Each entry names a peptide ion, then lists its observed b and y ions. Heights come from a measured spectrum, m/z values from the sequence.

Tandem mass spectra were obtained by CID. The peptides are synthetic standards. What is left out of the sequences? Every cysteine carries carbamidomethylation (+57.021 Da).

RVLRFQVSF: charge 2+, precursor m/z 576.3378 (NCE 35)
166.086		77 <y1>
253.118		230 <y2>
256.177		26 <b2>
263.185		128 <b4++>
336.719		77 <b5++>
352.187		26 <y3>
369.261		51 <b3>
392.211		359 <y6++>
400.748		230 <b6++>
450.282		179 <b7++>
480.245		128 <y4>
493.798		999 <b8++>
498.287		51 <y8++>
525.362		77 <b4>
627.314		77 <y5>
672.430		102 <b5>
783.415		410 <y6>
896.499		102 <y7>
986.589		77 <b8>
995.567		230 <y8>

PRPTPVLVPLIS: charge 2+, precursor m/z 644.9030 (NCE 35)
219.134		10 <y2>
324.695		100 <b6++>
351.214		10 <b3>
381.237		30 <b7++>
429.271		460 <y4>
430.771		170 <b8++>
452.262		20 <b4>
479.298		130 <b9++>
528.339		60 <y5>
535.840		460 <b10++>
549.314		30 <b5>
592.382		659 <b11++>
596.377		70 <y11++>
761.467		100 <b7>
837.544		10 <y8>
860.535		999 <b8>
1035.645		10 <y10>
1070.672		120 <b10>

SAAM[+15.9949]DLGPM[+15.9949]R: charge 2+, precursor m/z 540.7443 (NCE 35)
159.076		20 <b2>
175.119		40 <y1>
230.114		60 <b3>
322.154		10 <y2>
377.149		110 <b4>
419.207		340 <y3>
426.191		170 <y7++>
461.710		819 <y8++>
476.229		999 <y4>
492.176		170 <b5>
497.228		70 <y9++>
589.313		220 <y5>
605.260		320 <b6>
662.281		150 <b7>
704.340		320 <y6>
851.375		120 <y7>
906.370		50 <b9>
922.412		70 <y8>